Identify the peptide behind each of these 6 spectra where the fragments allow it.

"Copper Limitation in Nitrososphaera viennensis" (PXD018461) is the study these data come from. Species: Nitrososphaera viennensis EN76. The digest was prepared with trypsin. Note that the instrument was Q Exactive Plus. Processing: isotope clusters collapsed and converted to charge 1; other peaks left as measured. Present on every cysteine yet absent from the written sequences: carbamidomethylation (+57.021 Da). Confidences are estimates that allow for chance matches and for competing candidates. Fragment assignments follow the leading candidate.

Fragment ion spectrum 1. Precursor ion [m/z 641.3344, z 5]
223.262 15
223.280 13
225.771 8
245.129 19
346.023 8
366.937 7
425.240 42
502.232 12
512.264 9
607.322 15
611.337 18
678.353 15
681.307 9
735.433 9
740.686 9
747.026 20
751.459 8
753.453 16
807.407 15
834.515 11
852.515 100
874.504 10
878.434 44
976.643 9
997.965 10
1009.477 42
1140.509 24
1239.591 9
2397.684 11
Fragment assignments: 607.322 y5, 678.353 y6, 807.407 y7, 878.434 y8, 1009.477 y9, 1140.509 y10, 1239.591 y11, 753.453 b7, 852.515 b8, 735.433 b7-H2O, 834.515 b8-H2O, 245.129 internal PF, 425.240 internal PVID, 611.337 internal PVIDSV
Proposed sequence: IKPVIDSVLPFSDMVKGHVMMAEAQQFGK, probability 0.90
Theoretical neutral mass: 3201.6389 Da
Intensity explained: 71%
Species: Nitrososphaera viennensis
Residues whose order the peaks leave open: I1-S7, L9-H18, Q25-K29

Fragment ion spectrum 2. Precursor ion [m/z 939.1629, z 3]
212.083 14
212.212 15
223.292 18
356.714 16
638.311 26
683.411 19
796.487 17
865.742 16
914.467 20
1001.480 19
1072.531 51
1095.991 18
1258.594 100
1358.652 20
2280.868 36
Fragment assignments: 638.311 y5, 914.467 y7, 1001.480 y8, 1072.531 y9, 1258.594 y11
Proposed sequence: LLKEYGAIAVALTDVADASYIQEFSK, probability 0.60

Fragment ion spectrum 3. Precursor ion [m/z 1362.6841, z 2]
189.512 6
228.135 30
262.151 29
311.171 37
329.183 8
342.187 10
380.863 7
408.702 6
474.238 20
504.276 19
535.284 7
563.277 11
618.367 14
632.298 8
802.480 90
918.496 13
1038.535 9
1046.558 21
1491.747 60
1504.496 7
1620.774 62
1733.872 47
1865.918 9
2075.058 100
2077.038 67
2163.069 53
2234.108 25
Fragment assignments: 262.151 y2, 504.276 y4, 802.480 y7, 1046.558 y9, 1491.747 y13, 1620.774 y14, 1733.872 y15, 2075.058 y18, 228.135 b2, 329.183 b3, 563.277 b5, 311.171 b3-H2O, 474.238 b4-H2O, 632.298 b6-H2O, 535.284 a5, 342.187 internal PIM
Proposed sequence: NLTYASPIMLECSVVEDGKILESR, probability 0.90
Theoretical neutral mass: 2723.3510 Da
Intensity explained: 72%
Species: Nitrososphaera viennensis
Residues whose order the peaks leave open: N1-L2, Y4-A5, P7-M9, C12-V15, E16-D17, G18-I20, L21-E22, S23-R24

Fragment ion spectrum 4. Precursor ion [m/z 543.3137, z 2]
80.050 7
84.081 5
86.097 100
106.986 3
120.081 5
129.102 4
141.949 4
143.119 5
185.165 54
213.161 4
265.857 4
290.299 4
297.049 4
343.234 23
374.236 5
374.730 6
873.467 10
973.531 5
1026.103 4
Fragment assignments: 343.234 y3, 873.467 y8, 213.161 b2, 129.102 y1-H2O, 185.165 a2, 84.081 imm(K-NH3), 86.097 imm(L/I)
Proposed sequence: IVTDSNIPVK, probability 0.60

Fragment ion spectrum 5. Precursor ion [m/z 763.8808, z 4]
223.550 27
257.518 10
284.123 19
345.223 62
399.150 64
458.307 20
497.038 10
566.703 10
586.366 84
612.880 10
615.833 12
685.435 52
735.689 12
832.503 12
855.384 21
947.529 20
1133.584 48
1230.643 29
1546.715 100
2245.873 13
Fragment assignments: 345.223 y3, 458.307 y4, 586.366 y5, 685.435 y6, 832.503 y7, 947.529 y8, 1133.584 y10, 1230.643 y11, 615.833 y11²⁺, 1546.715 b12, 855.384 b13²⁺, 284.123 internal PGE, 399.150 internal PGED
Proposed sequence: FCHTTPFYHLLEYIPGEDFVQIGIR, probability 0.90
Theoretical neutral mass: 3051.4953 Da
Intensity explained: 85%
Species: Nitrososphaera viennensis
Residues whose order the peaks leave open: F1-E12, G16-E17, G23-R25

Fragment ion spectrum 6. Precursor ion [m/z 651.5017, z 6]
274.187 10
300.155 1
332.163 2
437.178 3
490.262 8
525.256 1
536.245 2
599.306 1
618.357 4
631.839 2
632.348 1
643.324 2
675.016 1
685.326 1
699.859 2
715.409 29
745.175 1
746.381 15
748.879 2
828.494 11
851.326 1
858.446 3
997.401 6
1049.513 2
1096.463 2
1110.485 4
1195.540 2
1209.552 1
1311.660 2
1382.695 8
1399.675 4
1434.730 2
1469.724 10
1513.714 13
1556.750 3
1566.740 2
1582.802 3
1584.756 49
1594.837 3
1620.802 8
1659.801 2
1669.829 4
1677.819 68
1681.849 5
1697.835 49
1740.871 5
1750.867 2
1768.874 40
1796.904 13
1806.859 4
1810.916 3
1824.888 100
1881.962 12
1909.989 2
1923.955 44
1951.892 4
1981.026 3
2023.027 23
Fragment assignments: 274.187 y2, 490.262 y4, 618.357 y5, 715.409 y6, 828.494 y7, 1434.730 y12, 746.381 y13²⁺, 1620.802 y14, 1677.819 y15, 1824.888 y16, 1923.955 y17, 2023.027 y18, 675.016 y18³⁺, 300.155 b3, 1697.835 b16, 1768.874 b17, 1881.962 b18, 1981.026 b19, 1659.801 y15-H2O, 1750.867 b17-H2O, 1740.871 a17, 437.178 internal DSPH
Proposed sequence: ALDSPHVGHVVREADNAIVVFGEGGDRYDIPKSEVR, probability 0.90
Theoretical neutral mass: 3902.9664 Da
Intensity explained: 72%
Species: Nitrososphaera viennensis
Residues whose order the peaks leave open: A1-D3, S4-N16, G25-D29, S33-E34, V35-R36